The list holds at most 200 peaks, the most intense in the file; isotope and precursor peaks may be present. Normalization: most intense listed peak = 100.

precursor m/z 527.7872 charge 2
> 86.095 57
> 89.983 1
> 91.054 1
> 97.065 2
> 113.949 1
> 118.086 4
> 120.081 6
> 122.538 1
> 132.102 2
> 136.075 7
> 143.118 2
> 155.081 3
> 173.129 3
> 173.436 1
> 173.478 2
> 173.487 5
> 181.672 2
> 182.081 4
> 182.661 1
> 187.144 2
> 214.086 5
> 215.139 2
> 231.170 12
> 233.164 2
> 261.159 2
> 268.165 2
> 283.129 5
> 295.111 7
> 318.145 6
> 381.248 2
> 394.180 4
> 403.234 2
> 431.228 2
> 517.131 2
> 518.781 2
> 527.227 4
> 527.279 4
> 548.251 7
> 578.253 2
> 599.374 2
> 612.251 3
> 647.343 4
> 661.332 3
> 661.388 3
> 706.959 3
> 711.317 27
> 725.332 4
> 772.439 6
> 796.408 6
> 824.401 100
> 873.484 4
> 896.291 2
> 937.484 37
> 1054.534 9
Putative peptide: FM[Oxidation]VPGYLLV
P(correct): 0.99
Competing matches: none close
Molecular formula: C52H79N9O12S; Monoisotopic mass: 1053.5569 Da; Bonds covered: 6 of 8; Protein: Adenosine 3'-phospho 5'-phosphosulfate transporter 1 (SLC35B2, Q8TB61); Protein's organism: Homo sapiens; Measured neutral mass: 1053.560 Da; Order taken from the database: F1-M2, P4-G5
What each peak is: 86.095 = L/I immonium, 118.086 = y1+, 120.081 = F immonium, 136.075 = Y immonium, 155.081 = PG internal, 231.170 = y2+, 295.111 = b2+, 318.145 = PGY internal, 394.180 = b3+, 431.228 = PGYL internal, 518.781 = prec-H2O++, 548.251 = b5+, 661.388 = y6+, 711.317 = b6+, 796.408 = a7+, 824.401 = b7+, 873.484 = b8-CH4SO+, 937.484 = b8+

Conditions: Sample: Homo sapiens. The sample: run type: fraction series; strain: SK-N-MC expressing HLA-A*02:01; material: cells; health: Ewing sarcoma; treatment: untreated; extract: HLA class I peptides (bb7.2 immunoprecipitation); fraction: 7. Undigested sample; no protease applied. The experiment used Orbitrap Fusion as its mass spectrometer.